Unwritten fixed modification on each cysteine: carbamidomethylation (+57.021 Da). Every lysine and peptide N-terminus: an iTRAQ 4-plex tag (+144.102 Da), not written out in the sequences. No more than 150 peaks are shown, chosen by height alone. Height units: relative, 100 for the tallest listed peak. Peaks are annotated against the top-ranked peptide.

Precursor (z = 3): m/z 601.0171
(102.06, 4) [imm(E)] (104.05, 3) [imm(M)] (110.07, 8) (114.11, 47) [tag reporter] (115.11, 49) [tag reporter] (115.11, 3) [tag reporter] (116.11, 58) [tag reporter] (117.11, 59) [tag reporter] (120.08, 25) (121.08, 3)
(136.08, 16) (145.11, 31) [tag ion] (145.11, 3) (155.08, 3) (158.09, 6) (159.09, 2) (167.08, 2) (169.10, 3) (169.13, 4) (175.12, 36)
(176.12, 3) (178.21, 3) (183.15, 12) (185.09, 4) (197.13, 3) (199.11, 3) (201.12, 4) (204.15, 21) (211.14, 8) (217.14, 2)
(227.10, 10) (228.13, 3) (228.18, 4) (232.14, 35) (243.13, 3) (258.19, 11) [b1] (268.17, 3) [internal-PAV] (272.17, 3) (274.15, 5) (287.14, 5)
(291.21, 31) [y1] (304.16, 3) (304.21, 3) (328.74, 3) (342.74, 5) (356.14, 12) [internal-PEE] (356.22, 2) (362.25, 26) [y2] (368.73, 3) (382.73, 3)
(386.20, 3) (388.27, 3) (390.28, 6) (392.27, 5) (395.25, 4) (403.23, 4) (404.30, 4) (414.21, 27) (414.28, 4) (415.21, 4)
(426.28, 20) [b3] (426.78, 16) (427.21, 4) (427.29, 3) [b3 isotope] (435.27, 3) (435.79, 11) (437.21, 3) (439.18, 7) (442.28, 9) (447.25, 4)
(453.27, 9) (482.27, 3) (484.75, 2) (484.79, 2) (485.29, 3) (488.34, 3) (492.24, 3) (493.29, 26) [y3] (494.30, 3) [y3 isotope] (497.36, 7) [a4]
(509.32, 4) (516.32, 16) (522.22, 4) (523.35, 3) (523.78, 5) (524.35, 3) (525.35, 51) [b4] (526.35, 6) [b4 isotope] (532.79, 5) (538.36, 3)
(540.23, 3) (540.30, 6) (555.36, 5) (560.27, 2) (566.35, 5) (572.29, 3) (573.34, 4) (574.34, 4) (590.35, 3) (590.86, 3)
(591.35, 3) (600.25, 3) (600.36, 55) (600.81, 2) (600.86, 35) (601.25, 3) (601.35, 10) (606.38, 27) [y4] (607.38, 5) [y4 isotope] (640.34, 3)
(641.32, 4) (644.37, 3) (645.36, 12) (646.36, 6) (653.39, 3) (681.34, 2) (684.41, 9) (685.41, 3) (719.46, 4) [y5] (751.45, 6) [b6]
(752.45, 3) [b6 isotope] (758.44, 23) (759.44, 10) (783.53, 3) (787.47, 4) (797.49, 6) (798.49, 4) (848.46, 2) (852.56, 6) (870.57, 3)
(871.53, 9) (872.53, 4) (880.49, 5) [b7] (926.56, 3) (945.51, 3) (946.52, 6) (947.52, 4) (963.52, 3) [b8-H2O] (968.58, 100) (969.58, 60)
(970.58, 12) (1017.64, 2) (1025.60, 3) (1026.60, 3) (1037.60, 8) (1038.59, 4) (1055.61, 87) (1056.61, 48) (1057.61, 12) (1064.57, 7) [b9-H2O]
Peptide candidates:
1) LPAVPEETTILMAK (firm)
Formula: C76[13C]6H141N17[15N]2O23S | Calculated monoisotopic mass: 1800.0310 Da | Precursor mass error: -0.9 ppm | Explained intensity: 32% | Bond coverage: 10 of 13 | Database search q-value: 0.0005 | Observed mass: 1800.029 Da | Order taken from the database: P2-A3, P5-E6

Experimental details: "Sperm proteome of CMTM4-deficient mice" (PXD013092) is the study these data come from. The sample material stems from Mus musculus. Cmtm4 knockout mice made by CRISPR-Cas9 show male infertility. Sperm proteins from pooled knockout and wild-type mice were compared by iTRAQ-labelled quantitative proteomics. Conditions of this sample: material: sperm; itraq mix: Cmtm4 knockout and wild type. Digested with trypsin. Acquired on Q Exactive.